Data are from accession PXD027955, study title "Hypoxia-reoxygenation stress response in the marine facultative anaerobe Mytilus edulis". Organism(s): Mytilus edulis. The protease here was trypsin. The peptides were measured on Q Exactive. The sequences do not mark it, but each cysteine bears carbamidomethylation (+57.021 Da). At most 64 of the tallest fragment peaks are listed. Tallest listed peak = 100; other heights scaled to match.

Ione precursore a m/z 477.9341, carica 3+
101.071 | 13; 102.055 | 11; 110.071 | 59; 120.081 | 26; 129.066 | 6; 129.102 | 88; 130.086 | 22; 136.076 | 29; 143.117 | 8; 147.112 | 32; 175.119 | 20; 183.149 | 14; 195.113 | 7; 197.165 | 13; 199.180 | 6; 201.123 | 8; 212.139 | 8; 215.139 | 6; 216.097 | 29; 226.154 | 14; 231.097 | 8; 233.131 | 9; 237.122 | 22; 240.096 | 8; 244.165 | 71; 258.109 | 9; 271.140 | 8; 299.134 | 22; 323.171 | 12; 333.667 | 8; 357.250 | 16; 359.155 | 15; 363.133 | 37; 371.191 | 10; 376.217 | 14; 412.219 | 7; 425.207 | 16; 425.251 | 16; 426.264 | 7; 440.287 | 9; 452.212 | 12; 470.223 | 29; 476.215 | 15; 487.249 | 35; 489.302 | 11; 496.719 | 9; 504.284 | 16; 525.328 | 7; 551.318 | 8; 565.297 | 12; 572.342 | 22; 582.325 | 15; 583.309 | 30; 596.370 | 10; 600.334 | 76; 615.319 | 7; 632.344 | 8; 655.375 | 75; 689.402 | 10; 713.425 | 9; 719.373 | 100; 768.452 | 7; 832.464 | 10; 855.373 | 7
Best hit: KTEQLISQM[+15.9949]LPK
Conf.: 99%
Error: +0.1 ppm; Intensity explained: 61%; Taxon: Mytilus edulis; Measured neutral mass: 1430.780 Da; Order taken from the database: K1-Q4
Peak assignments:
101.071 | 13 "imm(Q)"; 102.055 | 11 "imm(E)"; 110.071 | 59 "unassigned"; 120.081 | 26 "unassigned"; 129.066 | 6 "unassigned"; 129.102 | 88 "y1-H2O"; 130.086 | 22 "y1-NH3"; 136.076 | 29 "unassigned"; 143.117 | 8 "unassigned"; 147.112 | 32 "y1"; 175.119 | 20 "unassigned"; 183.149 | 14 "unassigned"; 195.113 | 7 "unassigned"; 197.165 | 13 "unassigned"; 199.180 | 6 "unassigned"; 201.123 | 8 "unassigned"; 212.139 | 8 "b2-H2O"; 215.139 | 6 "unassigned"; 216.097 | 29 "unassigned"; 226.154 | 14 "y2-H2O"; 231.097 | 8 "unassigned"; 233.131 | 9 "unassigned"; 237.122 | 22 "unassigned"; 240.096 | 8 "unassigned"; 244.165 | 71 "y2"; 258.109 | 9 "unassigned"; 271.140 | 8 "unassigned"; 299.134 | 22 "unassigned"; 323.171 | 12 "unassigned"; 333.667 | 8 "unassigned"; 357.250 | 16 "y3"; 359.155 | 15 "internal-TEQ"; 363.133 | 37 "internal-SQM[+15.9949]"; 371.191 | 10 "internal-EQL"; 376.217 | 14 "unassigned"; 412.219 | 7 "unassigned"; 425.207 | 16 "unassigned"; 425.251 | 16 "unassigned"; 426.264 | 7 "unassigned"; 440.287 | 9 "y4-CH4SO"; 452.212 | 12 "unassigned"; 470.223 | 29 "b4-NH3"; 476.215 | 15 "internal-ISQM[+15.9949]"; 487.249 | 35 "b4"; 489.302 | 11 "unassigned"; 496.719 | 9 "unassigned"; 504.284 | 16 "y4"; 525.328 | 7 "unassigned"; 551.318 | 8 "unassigned"; 565.297 | 12 "unassigned"; 572.342 | 22 "a5"; 582.325 | 15 "b5-H2O"; 583.309 | 30 "b5-NH3"; 596.370 | 10 "unassigned"; 600.334 | 76 "b5"; 615.319 | 7 "y5-NH3"; 632.344 | 8 "y5"; 655.375 | 75 "y6-CH4SO"; 689.402 | 10 "unassigned"; 713.425 | 9 "unassigned"; 719.373 | 100 "y6"; 768.452 | 7 "unassigned"; 832.464 | 10 "y7"; 855.373 | 7 "unassigned"